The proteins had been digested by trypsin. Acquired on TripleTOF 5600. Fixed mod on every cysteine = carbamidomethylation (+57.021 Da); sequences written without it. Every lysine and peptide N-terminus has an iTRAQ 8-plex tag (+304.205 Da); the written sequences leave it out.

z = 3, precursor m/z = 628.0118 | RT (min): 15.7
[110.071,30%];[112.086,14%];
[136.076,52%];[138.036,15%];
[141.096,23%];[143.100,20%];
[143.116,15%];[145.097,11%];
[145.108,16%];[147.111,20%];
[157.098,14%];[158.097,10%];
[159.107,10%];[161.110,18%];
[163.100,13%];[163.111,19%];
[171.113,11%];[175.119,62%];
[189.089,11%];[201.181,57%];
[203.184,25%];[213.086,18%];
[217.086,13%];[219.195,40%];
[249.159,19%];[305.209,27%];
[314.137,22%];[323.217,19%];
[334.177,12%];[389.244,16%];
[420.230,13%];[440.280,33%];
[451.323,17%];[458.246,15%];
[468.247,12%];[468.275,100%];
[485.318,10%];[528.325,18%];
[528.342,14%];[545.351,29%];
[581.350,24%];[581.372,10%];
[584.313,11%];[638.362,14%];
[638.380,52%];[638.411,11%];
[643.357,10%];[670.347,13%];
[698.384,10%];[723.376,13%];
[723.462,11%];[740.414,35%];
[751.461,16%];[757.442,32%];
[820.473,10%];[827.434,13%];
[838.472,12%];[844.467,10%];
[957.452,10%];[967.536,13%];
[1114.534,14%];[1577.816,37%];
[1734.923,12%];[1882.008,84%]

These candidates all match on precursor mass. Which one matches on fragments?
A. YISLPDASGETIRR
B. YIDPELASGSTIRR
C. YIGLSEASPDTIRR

Answer: C
Count of matched b and y ions: 4 for A, 4 for B and 10 for C.

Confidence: 0.99
Peak identities:
175.12: y1
545.35: y4
757.44: y6
844.47: y7
458.25: y8 2+
468.28: b1
581.35: b2
638.38: b3
751.46: b4
967.54: b6
528.33: y4-NH3
643.36: y5-NH3
740.41: y6-NH3
827.43: y7-NH3
1114.53: y10-NH3
820.47: b5-H2O
440.28: a1
112.09: R-NH3 immonium
136.08: Y immonium
305.21: intact tag